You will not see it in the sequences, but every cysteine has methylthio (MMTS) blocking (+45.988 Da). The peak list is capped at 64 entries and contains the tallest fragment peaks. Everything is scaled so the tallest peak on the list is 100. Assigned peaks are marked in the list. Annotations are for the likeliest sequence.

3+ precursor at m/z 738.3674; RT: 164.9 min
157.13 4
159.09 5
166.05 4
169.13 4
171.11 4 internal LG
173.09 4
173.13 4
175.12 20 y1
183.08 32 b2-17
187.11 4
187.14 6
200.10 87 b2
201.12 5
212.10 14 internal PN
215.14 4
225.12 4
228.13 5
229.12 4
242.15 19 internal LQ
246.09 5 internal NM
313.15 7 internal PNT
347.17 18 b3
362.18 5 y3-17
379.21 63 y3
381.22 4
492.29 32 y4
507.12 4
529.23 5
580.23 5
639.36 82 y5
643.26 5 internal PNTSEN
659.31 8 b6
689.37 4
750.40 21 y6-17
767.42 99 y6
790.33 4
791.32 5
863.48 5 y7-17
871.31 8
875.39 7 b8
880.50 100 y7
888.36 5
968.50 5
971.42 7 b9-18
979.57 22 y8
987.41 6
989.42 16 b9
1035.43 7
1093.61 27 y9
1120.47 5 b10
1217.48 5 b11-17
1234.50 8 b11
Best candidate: AQFPNTSENMNVLQFLGFR
Confidence in the match: confident
Could also be: none
Monoisotopic mass: 2212.0735 Da; Share of listed intensity explained: 86%; Bonds covered: 13 of 18; Order not shown by the fragments: A1-Q2, P4-T6, S7-E8, G17-F18

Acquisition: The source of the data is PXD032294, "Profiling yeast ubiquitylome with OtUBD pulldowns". Material from Saccharomyces cerevisiae was analysed. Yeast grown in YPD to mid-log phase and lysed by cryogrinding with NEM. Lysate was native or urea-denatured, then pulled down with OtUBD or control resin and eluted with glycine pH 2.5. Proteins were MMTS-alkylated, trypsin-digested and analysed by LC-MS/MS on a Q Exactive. Experimental condition: material: whole cell lysate, affinity pulldown eluate; medium: YPD; time: mid-exponential phase. The peptides come from proteins digested with trypsin. Acquisition instrument: Q Exactive.